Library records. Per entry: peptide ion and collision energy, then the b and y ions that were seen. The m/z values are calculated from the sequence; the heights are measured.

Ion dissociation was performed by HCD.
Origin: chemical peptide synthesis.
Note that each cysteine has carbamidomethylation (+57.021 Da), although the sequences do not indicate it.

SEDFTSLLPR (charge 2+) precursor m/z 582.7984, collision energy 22
175.119 4 y1
217.082 83 b2
272.172 87 y2
332.109 71 b3
385.256 51 y3
417.248 1 y7(2+)
474.761 4 y8(2+)
479.177 23 b4
498.340 25 y4
539.282 2 y9(2+)
580.225 22 b5
585.372 80 y5
667.257 5 b6
686.420 96 y6
780.341 10 b7
833.488 39 y7
893.425 13 b8
948.515 100 y8

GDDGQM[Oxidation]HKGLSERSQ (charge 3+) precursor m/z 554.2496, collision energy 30
147.076 4 y1
173.056 47 b2
288.083 18 b3
345.104 3 b4
360.188 2 y6(2+)
390.210 4 y3
443.180 5 b8(2+)
452.746 33 y8(2+)
471.690 5 b9(2+)
473.163 3 b5
519.252 11 y4
521.275 27 y9(2+)
528.232 21 b10(2+)
594.793 35 y10(2+)
606.284 58 y5
658.822 10 y11(2+)
687.333 74 y12(2+)
714.320 3 b13(2+)
719.368 10 y6
744.847 100 y13(2+)
757.257 4 b7
776.390 46 y7
904.485 5 y8
1041.544 2 y9

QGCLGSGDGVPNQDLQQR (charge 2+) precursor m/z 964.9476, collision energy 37
175.119 17 y1
186.087 10 b2
303.178 8 y2
346.118 22 b3
431.236 9 y3
544.320 41 y4
659.347 8 y5
787.406 4 y6
901.449 7 y7
998.501 100 y8
1154.591 26 y10
1326.640 10 y12
1413.672 3 y13
1470.693 12 y14
1583.777 2 y15

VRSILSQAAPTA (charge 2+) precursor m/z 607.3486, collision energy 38
191.103 30 y2
256.177 2 b2
288.155 100 y3
328.708 2 b6(2+)
343.209 2 b3
359.193 5 y4
392.737 3 b7(2+)
428.256 4 b8(2+)
456.293 7 b4
569.377 12 b5
656.409 6 b6
784.468 21 b7
855.505 32 b8
926.542 52 b9

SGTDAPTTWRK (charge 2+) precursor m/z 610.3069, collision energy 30
145.061 6 b2
147.113 12 y1
246.108 9 b3
303.214 2 y2
361.135 17 b4
394.724 16 y6(2+)
430.243 14 y7(2+)
432.173 10 b5
487.756 5 y8(2+)
489.293 5 y3
538.280 11 y9(2+)
566.791 4 y10(2+)
590.341 5 y4
691.389 8 y5
788.441 100 y6
859.478 23 y7
974.505 14 y8
1073.501 3 b10

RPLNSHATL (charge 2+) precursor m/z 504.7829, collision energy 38
132.102 5 y1
233.150 16 y2
254.161 3 b2
284.664 2 b5(2+)
353.193 88 b6(2+)
367.245 5 b3
388.712 25 b7(2+)
439.236 11 b8(2+)
441.246 1 y4
481.288 19 b4
568.320 100 b5
705.379 33 b6
776.416 6 b7

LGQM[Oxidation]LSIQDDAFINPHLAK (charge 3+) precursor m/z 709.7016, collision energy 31
147.113 22 y1
171.113 11 b2
218.150 21 y2
283.176 7 y5(2+)
299.171 23 b3
331.234 19 y3
340.198 5 y6(2+)
396.740 4 y7(2+)
446.207 26 b4
468.293 35 y4
470.274 5 y8(2+)
505.793 3 y9(2+)
559.291 17 b5
565.346 100 y5
646.323 22 b6
679.389 72 y6
684.849 4 y12(2+)
741.391 13 y13(2+)
759.407 14 b7
784.907 4 y14(2+)
792.473 66 y7
841.449 4 y15(2+)
887.466 6 b8
914.967 3 y16(2+)
939.541 48 y8
1002.492 3 b9
1007.507 5 y18(2+)
1010.578 19 y9
1117.519 10 b10
1125.605 17 y10
1188.557 12 b11
1240.632 26 y11
1335.625 3 b12
1368.691 8 y12
1568.807 3 y14

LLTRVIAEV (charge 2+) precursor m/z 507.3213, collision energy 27
118.086 40 y1
227.175 21 b2
247.129 12 y2
292.200 2 b5(2+)
318.166 10 y3
328.223 1 b3
348.742 4 b6(2+)
384.261 6 b7(2+)
431.250 1 y4
448.782 7 b8(2+)
484.324 5 b4
583.393 14 b5
686.420 3 y6
696.477 55 b6
767.514 79 b7
787.467 65 y7
896.556 100 b8
900.551 12 y8

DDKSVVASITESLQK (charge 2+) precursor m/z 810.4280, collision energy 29
147.113 16 y1
231.061 2 b2
275.171 12 y2
359.156 20 b3
388.255 9 y3
446.188 31 b4
475.287 25 y4
545.257 33 b5
604.330 11 y5
644.325 25 b6
695.401 24 y13(2+)
705.378 31 y6
715.362 14 b7
752.914 11 y14(2+)
802.394 8 b8
818.462 16 y7
905.494 58 y8
915.478 6 b9
976.531 100 y9
1016.526 2 b10
1075.599 93 y10
1145.568 3 b11
1174.668 33 y11
1232.600 2 b12
1261.700 47 y12
1345.685 3 b13
1473.743 2 b14

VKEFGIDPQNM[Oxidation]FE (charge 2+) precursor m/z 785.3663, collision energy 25
148.060 7 y1
228.171 23 b2
295.129 55 y2
357.213 19 b3
442.164 20 y3
504.282 15 b4
556.207 21 y4
561.303 8 b5
564.788 14 b10(2+)
638.306 47 b11(2+)
674.387 82 b6
684.266 5 y5
711.840 21 b12(2+)
735.832 3 y12(2+)
781.319 99 y6
789.414 100 b7
896.345 49 y7
1009.430 2 y8
1014.525 18 b9
1066.451 8 y9
1128.568 11 b10
1213.519 5 y10
1275.604 16 b11
1342.562 5 y11
1422.672 1 b12

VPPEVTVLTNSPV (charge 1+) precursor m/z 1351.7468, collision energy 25
423.224 41 b4
522.292 14 b5
623.340 23 b6
722.408 41 b7
835.492 69 b8
936.540 15 b9
1050.583 25 b10
1137.615 100 b11
1252.678 14 y12

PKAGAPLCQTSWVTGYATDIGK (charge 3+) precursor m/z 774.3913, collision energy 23
147.113 6 y1
204.134 15 y2
226.155 6 b2
297.192 3 b3
317.218 14 y3
425.251 19 b5
432.245 4 y4
462.242 4 b9(2+)
463.235 6 y9(2+)
512.766 10 b10(2+)
533.293 7 y5
556.282 25 b11(2+)
604.330 13 y6
649.325 24 y12(2+)
698.856 38 b13(2+)
749.380 26 b14(2+)
767.393 20 y7
777.890 11 b15(2+)
795.418 4 b8
824.415 53 y8
859.422 10 b16(2+)
894.941 5 b17(2+)
900.435 9 y16(2+)
923.477 9 b9
925.463 100 y9
945.464 7 b18(2+)
948.962 15 y17(2+)
1002.978 20 b19(2+)
1024.524 43 b10
1059.520 4 b20(2+)
1112.557 17 y21(2+)
1210.610 20 y11
1297.636 20 b12
1396.704 5 b13
1398.690 5 y13
1526.749 3 y14

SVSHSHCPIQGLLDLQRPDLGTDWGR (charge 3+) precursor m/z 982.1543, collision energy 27
418.220 100 y3
498.231 33 b5
707.365 50 y12(2+)
795.320 17 b7
804.400 33 y7
1075.571 50 y19(2+)
1155.587 33 y20(2+)
1156.084 67 b21(2+)
1264.122 33 b23(2+)

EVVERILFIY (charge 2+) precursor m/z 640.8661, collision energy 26
182.081 54 y1
229.118 15 b2
295.165 46 y2
328.187 2 b3
363.711 2 b6(2+)
420.253 9 b7(2+)
442.234 11 y3
493.787 37 b8(2+)
550.329 7 b9(2+)
555.318 2 y4
613.330 4 b5
726.414 9 b6
824.503 4 y6
839.499 50 b7
953.545 10 y7
986.567 100 b8
1052.614 24 y8
1099.651 37 b9